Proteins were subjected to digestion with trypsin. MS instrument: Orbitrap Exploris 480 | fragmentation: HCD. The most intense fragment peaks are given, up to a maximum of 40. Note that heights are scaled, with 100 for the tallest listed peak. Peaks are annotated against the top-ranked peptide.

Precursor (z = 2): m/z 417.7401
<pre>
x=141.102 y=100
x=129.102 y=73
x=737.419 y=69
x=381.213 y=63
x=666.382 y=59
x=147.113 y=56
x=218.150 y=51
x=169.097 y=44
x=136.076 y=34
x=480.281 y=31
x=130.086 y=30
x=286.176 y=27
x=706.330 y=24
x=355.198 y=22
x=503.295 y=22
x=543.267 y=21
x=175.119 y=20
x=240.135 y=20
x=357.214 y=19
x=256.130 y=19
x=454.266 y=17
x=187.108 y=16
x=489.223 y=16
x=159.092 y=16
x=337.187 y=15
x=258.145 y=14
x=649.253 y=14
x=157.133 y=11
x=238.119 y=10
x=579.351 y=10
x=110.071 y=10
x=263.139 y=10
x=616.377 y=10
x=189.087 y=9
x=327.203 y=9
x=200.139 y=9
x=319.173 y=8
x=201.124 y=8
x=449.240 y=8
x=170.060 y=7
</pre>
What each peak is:
* 147.113 = y1
* 218.150 = y2
* 381.213 = y3
* 480.281 = y4
* 579.351 = y5
* 666.382 = y6
* 737.419 = y7
* 169.097 = b2
* 256.130 = b3
* 355.198 = b4
* 454.266 = b5
* 129.102 = y1-H2O
* 130.086 = y1-NH3
* 200.139 = y2-H2O
* 201.124 = y2-NH3
* 238.119 = b3-H2O
* 337.187 = b4-H2O
* 141.102 = a2
* 327.203 = a4
* 187.108 = int(SV)
* 240.135 = int(ASV-H2O)
* 258.145 = int(ASV)
* 263.139 = int(VY)
* 286.176 = int(SVV)
* 357.214 = int(ASVV)
* 449.240 = int(SVVY)
* 136.076 = imm. Y
Candidate peptides:
1) PASVVYAK (prob. 99%)
Modifications: none
Precursor mass error: +1.1 ppm
Matched intensity: 82%
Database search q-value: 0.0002
Peptide ends: one end was not made by the enzyme